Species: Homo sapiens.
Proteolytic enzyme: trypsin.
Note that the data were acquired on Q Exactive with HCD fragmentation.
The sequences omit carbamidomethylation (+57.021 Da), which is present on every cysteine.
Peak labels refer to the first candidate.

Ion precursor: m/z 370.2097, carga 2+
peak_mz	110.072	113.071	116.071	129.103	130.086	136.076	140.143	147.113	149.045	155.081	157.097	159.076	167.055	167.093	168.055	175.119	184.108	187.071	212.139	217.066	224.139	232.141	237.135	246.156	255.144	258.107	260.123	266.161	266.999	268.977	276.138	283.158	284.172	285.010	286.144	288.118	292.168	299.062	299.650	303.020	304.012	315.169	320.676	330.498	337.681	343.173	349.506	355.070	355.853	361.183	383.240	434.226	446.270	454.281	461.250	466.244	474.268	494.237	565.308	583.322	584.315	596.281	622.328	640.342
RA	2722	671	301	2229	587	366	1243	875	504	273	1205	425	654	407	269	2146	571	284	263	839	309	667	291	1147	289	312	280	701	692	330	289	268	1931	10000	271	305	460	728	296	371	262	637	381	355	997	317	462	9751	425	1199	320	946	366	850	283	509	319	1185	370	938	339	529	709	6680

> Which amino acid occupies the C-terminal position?
Lysine, symbol K.

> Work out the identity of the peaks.
640.34: y6
110.07: immonium H
129.10: a2
284.17: y2
157.10: b2
583.32: y5
147.11: y1
454.28: y4
622.33: y6-H2O
266.16: y2-H2O
130.09: y1-NH3
292.17: y5++
320.68: y6++
565.31: y5-H2O
383.24: y3
258.11: internal GEA
286.14: b3
283.16: y5-H2O++

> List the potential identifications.
1. VGEAVHK 99%

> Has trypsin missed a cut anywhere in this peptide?
Zero.